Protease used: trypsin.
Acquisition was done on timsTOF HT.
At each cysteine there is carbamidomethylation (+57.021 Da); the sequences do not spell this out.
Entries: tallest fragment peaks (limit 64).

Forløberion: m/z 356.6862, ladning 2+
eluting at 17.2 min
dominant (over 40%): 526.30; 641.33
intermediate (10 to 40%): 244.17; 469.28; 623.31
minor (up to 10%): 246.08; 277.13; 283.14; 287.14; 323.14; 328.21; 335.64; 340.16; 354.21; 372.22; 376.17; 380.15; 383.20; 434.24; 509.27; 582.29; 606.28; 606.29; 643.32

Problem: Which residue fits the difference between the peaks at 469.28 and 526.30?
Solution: The gap amounts to 57.02; the matching residue is glycine (G) at residue mass 57.02.

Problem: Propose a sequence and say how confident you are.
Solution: ADGPQPK (0.99)

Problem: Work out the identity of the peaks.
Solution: 244.17 -> y2 | 283.14 -> internal GPQ | 323.14 -> b4-H2O | 354.21 -> y3-H2O | 469.28 -> y4 | 509.27 -> y5-NH3 | 526.30 -> y5 | 623.31 -> y6-H2O | 641.33 -> y6